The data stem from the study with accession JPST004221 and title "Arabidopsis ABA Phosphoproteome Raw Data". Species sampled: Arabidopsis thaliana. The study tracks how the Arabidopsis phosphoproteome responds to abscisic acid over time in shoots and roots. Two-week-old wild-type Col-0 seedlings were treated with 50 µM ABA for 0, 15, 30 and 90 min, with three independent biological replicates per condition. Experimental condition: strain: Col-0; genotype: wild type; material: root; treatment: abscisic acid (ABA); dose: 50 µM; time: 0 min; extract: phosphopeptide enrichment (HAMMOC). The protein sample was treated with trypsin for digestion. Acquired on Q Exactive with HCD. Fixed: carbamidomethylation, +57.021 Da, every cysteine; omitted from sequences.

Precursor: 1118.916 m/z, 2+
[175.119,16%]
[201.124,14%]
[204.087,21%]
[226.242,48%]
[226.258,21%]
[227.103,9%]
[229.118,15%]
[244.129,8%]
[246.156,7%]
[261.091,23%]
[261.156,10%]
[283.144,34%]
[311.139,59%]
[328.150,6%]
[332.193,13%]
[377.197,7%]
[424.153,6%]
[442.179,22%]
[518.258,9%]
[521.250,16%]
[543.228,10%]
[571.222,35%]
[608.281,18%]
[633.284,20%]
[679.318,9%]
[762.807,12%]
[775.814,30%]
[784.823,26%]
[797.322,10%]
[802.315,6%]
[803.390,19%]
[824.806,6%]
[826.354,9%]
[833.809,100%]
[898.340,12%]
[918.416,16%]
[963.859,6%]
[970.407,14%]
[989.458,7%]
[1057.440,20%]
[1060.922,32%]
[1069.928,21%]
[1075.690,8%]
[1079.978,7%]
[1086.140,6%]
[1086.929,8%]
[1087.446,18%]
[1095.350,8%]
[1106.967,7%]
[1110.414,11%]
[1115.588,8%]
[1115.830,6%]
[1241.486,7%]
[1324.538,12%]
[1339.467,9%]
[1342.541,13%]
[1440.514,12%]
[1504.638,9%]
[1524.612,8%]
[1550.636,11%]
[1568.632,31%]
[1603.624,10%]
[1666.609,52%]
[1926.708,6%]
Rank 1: FYMEPETS(ph)DSGSM(ox)ASGSMAR
Posterior probability: 0.95
Alternatives: none
Mods: phosphorylation on S8 and oxidation on M13
Molecular formula: C87H134N23O38PS3
Calculated monoisotopic mass: 2235.8160 Da
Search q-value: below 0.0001
Observed mass: 2235.817 Da
Residues whose order the peaks leave open: F1-Y2, P5-E6, S8-D9, G11-S12, G16-S17
Explained peaks:
[175.119,16%] "y1"
[201.124,14%] "n/a"
[204.087,21%] "n/a"
[226.242,48%] "n/a"
[226.258,21%] "n/a"
[227.103,9%] "internal-EP"
[229.118,15%] "n/a"
[244.129,8%] "n/a"
[246.156,7%] "y2"
[261.091,23%] "internal-ME"
[261.156,10%] "n/a"
[283.144,34%] "a2"
[311.139,59%] "b2"
[328.150,6%] "internal-PET"
[332.193,13%] "n/a"
[377.197,7%] "y3"
[424.153,6%] "internal-YME"
[442.179,22%] "b3"
[518.258,9%] "n/a"
[521.250,16%] "y5"
[543.228,10%] "a4"
[571.222,35%] "b4"
[608.281,18%] "y6"
[633.284,20%] "n/a"
[679.318,9%] "y7"
[762.807,12%] "n/a"
[775.814,30%] "n/a"
[784.823,26%] "y16-H3PO4++"
[797.322,10%] "b6"
[802.315,6%] "n/a"
[803.390,19%] "n/a"
[824.806,6%] "y16-H2O++"
[826.354,9%] "y8"
[833.809,100%] "y16++"
[898.340,12%] "n/a"
[918.416,16%] "n/a"
[963.859,6%] "y18++"
[970.407,14%] "y10"
[989.458,7%] "n/a"
[1057.440,20%] "y11"
[1060.922,32%] "n/a"
[1069.928,21%] "p-H3PO4++"
[1075.690,8%] "n/a"
[1079.978,7%] "n/a"
[1086.140,6%] "n/a"
[1086.929,8%] "n/a"
[1087.446,18%] "n/a"
[1095.350,8%] "n/a"
[1106.967,7%] "n/a"
[1110.414,11%] "n/a"
[1115.588,8%] "n/a"
[1115.830,6%] "n/a"
[1241.486,7%] "y13-H3PO4"
[1324.538,12%] "n/a"
[1339.467,9%] "y13"
[1342.541,13%] "y14-H3PO4"
[1440.514,12%] "y14"
[1504.638,9%] "n/a"
[1524.612,8%] "n/a"
[1550.636,11%] "n/a"
[1568.632,31%] "y16-H3PO4"
[1603.624,10%] "n/a"
[1666.609,52%] "y16"
[1926.708,6%] "y18"